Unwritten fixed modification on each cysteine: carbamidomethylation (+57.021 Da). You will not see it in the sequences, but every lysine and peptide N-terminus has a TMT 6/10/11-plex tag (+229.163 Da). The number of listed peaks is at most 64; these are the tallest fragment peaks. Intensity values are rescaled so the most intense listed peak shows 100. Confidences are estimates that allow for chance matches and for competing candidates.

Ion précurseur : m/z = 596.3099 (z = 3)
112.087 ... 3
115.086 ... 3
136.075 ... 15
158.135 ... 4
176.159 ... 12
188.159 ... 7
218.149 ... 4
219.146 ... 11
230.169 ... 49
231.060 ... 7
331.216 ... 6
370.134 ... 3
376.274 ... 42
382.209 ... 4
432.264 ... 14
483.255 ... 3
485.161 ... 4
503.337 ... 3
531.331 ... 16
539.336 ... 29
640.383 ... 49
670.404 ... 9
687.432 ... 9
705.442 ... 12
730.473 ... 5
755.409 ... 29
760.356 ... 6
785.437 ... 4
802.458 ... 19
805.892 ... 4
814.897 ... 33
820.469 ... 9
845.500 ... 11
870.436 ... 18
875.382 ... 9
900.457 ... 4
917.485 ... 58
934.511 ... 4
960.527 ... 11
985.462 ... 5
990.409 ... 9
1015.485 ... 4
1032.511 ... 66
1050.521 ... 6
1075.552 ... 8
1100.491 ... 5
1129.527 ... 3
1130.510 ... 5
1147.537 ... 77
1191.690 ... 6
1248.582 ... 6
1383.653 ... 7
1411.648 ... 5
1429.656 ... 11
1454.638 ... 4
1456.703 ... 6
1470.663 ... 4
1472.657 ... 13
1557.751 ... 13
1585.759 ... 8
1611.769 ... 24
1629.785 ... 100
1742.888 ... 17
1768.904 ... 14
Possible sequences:
#1 TTVRDDDDTYK, 0.99
Formula: C70[13C]8H125N17[15N]2O28
Monoisotopic mass: 1785.9151 Da
Explained intensity: 59%
Source protein: Ig-like domain-containing protein (NEMVEDRAFT_v1g80596, A7RGM0)
Position in protein: 490-500
Order taken from the database: none
Assignments:
  112.087 immonium R-NH3
  136.075 immonium Y
  230.169 tag ion
  231.060 int(DD)
  331.216 b1
  376.274 y1
  432.264 b2
  503.337 a3
  531.331 b3
  539.336 y2
  640.383 y3
  670.404 b4-NH3
  687.432 b4
  755.409 y4
  785.437 b5-NH3
  802.458 b5
  870.436 y5
  900.457 b6-NH3
  917.485 b6
  985.462 y6
  1015.485 b7-NH3
  1032.511 b7
  1100.491 y7
  1129.527 b8-H2O
  1130.510 b8-NH3
  1147.537 b8
  1248.582 b9
  1383.653 a10
  1411.648 b10
  1456.703 y10

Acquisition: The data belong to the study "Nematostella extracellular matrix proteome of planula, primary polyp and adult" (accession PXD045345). Origin (species): Nematostella vectensis. Conditions of this sample: material: decellularized mesoglea (extracellular matrix). Protease: trypsin. The mass spectrometer used for acquisition was Q Exactive.